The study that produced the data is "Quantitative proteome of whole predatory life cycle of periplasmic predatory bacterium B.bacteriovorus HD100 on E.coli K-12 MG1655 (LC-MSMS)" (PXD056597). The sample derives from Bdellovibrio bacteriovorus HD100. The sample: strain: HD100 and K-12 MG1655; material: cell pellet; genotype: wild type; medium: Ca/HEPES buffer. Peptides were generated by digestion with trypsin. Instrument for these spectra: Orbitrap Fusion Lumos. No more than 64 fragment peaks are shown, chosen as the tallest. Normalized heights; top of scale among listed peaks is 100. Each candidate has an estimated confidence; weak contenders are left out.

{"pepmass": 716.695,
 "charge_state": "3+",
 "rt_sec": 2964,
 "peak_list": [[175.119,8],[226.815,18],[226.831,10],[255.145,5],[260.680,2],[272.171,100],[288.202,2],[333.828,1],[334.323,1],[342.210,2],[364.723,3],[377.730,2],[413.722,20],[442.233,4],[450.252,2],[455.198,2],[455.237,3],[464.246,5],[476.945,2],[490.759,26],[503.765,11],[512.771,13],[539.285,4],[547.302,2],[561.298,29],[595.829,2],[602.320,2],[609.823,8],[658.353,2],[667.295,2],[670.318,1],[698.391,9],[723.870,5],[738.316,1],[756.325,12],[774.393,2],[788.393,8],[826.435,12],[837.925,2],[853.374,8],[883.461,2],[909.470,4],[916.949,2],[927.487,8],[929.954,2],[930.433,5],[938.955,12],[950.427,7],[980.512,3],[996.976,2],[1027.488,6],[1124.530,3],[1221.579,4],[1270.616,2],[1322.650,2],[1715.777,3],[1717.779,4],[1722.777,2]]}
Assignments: 175.119 [y1 +R]; 272.171 [y2 +P]; 930.433 [y8]; 1027.488 [y9 +P]; 1124.530 [y10 +P]; 1322.650 [y12 +TP]; 826.435 [b4]; 413.722 [b4++]; 927.487 [b5 +T]; 464.246 [b5++]; 512.771 [b6++ +P]; 561.298 [b7++ +P]; 609.823 [b8++ +P]; 658.353 [b9++ +P]; 723.870 [b10++ +M]; 788.393 [b11++ +E]; 837.925 [b12++ +V]; 938.955 [b14++ +SD]; 255.145 [y2-NH3]; 909.470 [b5-H2O]; 455.237 [b5-H2O++]; 503.765 [b6-H2O++]; 929.954 [b14-H2O++]; 455.198 [int PPME]
What it could be: {"(tmtpro)-RSYDTPPPPMEVSDPR": "confident, 99%"}
Formula: C87[13C]7H147N23[15N]2O30S | Source protein: 2,3-bisphosphoglycerate-dependent phosphoglycerate mutase (gpmA, Q6MJP3) | Location: 115-130 | Precursor neutral mass: 2147.063 Da | Stretches of unproven order: R1-D4, S13-D14